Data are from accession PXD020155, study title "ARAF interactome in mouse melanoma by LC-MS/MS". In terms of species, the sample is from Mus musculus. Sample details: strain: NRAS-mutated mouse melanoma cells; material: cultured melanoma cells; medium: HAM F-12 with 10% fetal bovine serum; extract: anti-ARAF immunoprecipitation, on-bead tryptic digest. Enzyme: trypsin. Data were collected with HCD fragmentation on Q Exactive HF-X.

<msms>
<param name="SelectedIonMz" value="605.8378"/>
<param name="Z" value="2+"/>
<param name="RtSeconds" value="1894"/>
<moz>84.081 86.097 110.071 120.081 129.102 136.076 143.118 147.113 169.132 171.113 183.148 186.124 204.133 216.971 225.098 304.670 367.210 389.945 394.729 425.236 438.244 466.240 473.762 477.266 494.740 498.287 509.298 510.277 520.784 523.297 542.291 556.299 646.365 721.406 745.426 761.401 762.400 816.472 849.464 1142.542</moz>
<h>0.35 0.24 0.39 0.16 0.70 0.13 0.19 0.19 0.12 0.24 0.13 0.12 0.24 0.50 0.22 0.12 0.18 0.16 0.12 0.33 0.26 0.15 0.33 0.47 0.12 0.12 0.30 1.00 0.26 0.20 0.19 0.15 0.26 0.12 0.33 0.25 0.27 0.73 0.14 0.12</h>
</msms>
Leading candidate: VASHAVRQPVF
P(correct): 0.99
PTMs: none; Chemical formula: C55H87N17O14; Intensity explained: 47%; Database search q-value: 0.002; From protein: HECT domain E3 ubiquitin protein ligase 4 (Hectd4, E9Q2E4); Position in protein: 1515-1525; Species: Mus musculus; Stretches of unproven order: none
Peaks accounted for: {"646.365": "y5", "745.426": "y6", "816.472": "y7", "477.266": "y8^2", "520.784": "y9^2", "556.299": "y10^2", "171.113": "b2", "466.240": "b5", "721.406": "b7", "849.464": "b8", "425.236": "b8^2", "473.762": "b9^2", "523.297": "b10^2", "143.118": "a2", "438.244": "a5", "225.098": "int. SH", "110.071": "imm. H", "120.081": "imm. F"}